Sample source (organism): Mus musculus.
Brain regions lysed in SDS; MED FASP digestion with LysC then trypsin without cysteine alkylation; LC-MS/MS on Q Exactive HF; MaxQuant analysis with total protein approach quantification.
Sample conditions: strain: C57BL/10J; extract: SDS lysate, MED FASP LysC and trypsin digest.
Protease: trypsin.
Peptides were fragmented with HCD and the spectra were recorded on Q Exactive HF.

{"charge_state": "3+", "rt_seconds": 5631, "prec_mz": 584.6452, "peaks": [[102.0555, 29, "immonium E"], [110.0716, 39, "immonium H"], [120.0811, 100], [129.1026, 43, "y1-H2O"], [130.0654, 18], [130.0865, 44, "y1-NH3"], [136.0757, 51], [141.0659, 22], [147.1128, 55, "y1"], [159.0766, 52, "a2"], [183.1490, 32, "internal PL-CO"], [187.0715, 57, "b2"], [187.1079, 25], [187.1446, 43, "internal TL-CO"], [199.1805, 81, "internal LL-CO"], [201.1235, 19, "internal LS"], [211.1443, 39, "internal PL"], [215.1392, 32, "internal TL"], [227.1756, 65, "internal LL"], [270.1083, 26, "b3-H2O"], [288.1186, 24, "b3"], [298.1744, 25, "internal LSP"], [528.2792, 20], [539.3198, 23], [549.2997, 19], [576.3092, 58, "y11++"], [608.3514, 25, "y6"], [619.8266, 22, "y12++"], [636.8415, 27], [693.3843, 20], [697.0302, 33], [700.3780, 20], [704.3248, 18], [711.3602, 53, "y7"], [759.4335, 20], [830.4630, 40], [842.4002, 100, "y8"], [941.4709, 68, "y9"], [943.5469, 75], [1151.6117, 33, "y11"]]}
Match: GETLLSPLVMCGPHGLK [very high, 99%]
Modifications: none | Formula: C77H130N20O22S2 | Explained intensity: 67% | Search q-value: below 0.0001 | Protein: Tight junction protein 1 (Tjp1, P39447) | Location: 1687-1703